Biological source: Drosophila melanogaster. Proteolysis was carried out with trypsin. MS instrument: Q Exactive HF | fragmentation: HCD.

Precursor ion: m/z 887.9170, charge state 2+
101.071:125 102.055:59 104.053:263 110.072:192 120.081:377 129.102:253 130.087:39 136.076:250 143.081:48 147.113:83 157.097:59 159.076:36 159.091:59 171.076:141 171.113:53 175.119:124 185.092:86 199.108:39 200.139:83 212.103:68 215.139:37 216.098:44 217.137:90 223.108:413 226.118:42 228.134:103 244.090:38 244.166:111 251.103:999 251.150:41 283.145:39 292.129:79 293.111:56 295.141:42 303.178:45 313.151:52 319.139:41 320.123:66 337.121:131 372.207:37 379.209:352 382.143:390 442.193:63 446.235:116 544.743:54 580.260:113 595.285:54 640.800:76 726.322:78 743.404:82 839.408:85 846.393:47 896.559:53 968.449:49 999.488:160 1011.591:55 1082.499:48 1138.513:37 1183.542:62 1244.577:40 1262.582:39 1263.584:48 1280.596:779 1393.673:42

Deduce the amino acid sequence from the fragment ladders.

Precursor record: m/z 887.9170 | charge 2+ | neutral mass 1773.819 Da.

From the C-terminus, the y series, with water plus one proton (19.018) as its origin:
y1 175.119: +156.101 = R
y3 379.209: +204.090 = a gap consistent with F + G
y5 595.285: +216.076 = a gap consistent with C + L/I, or D + T, or E + S
y6 726.322: +131.037 = M
y7 839.408: +113.086 = L/I
y8 968.449: +129.041 = E
y9 1082.499: +114.050 = N
y10 1183.542: +101.043 = T
y11 1280.596: +97.054 = P
y12 1393.673: +113.077 = L/I
Gap from the last y ion to MH+: 381.15 = an unassigned stretch

b ladder (N-terminus first), start = proton (1.007):
b2 251.103: +250.096 = a gap consistent with C + F, or S + Y
b3 382.143: +131.040 = M

From these steps alone: <250.096>MLPTNELM<216.076><204.090>R. L stands for leucine or isoleucine, which have the same mass.

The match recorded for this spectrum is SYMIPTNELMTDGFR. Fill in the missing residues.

250.096: SY, 250.095 by calculation
216.076: TD, 216.075 by calculation
204.090: GF, 204.090 by calculation
The whole peptide comes to 1773.807 Da, against 1773.819 measured.

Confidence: 99%
Identified fragments: imm E (102.055) | imm M (104.053) | imm F (120.081) | imm Y (136.076) | int. PT-CO (171.113) | y1+ (175.119) | int. PT (199.108) | int. TN (216.098) | a2+ (223.108) | int. NE (244.090) | b2+ (251.103) | int. PTN-H2O (295.141) | int. PTN (313.151) | int. DGF (320.123) | y3+ (379.209) | b3+ (382.143) | int. PTNE (442.193) | y5+ (595.285) | y11++ (640.800) | y6+ (726.322) | y7+ (839.408) | y8+ (968.449) | y9+ (1082.499) | y10+ (1183.542) | y11-H2O+ (1262.582) | b11-H2O+ (1263.584) | y11+ (1280.596) | y12+ (1393.673)